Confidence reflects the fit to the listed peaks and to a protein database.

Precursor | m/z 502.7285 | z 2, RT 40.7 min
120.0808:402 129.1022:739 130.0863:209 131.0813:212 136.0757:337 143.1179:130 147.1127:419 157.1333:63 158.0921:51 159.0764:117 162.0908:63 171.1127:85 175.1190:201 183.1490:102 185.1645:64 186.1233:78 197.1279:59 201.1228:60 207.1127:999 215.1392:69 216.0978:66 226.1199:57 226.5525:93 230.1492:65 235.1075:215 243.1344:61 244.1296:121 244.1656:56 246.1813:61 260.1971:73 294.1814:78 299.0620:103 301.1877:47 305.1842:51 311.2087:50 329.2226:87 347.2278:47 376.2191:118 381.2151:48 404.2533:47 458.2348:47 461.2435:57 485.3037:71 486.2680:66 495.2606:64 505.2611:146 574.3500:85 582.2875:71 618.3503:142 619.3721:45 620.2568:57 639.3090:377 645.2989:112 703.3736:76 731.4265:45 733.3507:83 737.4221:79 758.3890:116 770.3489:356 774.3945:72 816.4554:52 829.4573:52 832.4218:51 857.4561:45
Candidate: SFMGSGGSFK
Assignment confidence: 0.99
Modified residues: none | Precursor mass error: -0.9 ppm | Share of listed intensity explained: 48% | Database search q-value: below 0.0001 | Peptide ends: one end was not made by the enzyme | Order taken from the database: S1-F2
Annotated peaks:
120.0808 402 imm F
129.1022 739 y1-H2O
130.0863 209 y1-NH3
131.0813 212 ?
136.0757 337 ?
143.1179 130 ?
147.1127 419 y1
157.1333 63 ?
158.0921 51 ?
159.0764 117 ?
162.0908 63 ?
171.1127 85 ?
175.1190 201 ?
183.1490 102 ?
185.1645 64 ?
186.1233 78 ?
197.1279 59 ?
201.1228 60 ?
207.1127 999 a2
215.1392 69 ?
216.0978 66 ?
226.1199 57 ?
226.5525 93 ?
230.1492 65 ?
235.1075 215 b2
243.1344 61 ?
244.1296 121 ?
244.1656 56 ?
246.1813 61 ?
260.1971 73 ?
294.1814 78 y2
299.0620 103 ?
301.1877 47 ?
305.1842 51 ?
311.2087 50 ?
329.2226 87 ?
347.2278 47 ?
376.2191 118 ?
381.2151 48 y3
404.2533 47 ?
458.2348 47 ?
461.2435 57 ?
485.3037 71 ?
486.2680 66 ?
495.2606 64 y5
505.2611 146 ?
574.3500 85 ?
582.2875 71 y6
618.3503 142 ?
619.3721 45 ?
620.2568 57 ?
639.3090 377 y7
645.2989 112 ?
703.3736 76 ?
731.4265 45 ?
733.3507 83 ?
737.4221 79 ?
758.3890 116 ?
770.3489 356 y8
774.3945 72 ?
816.4554 52 ?
829.4573 52 ?
832.4218 51 ?
857.4561 45 ?

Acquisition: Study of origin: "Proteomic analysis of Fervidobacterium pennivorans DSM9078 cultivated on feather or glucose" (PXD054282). The biological material was derived from Fervidobacterium pennivorans DSM 9078. Experimental condition: strain: DSM 9078; genome: CP003260. Proteins were proteolysed with trypsin. Tandem mass spectra were obtained on Orbitrap Exploris 480.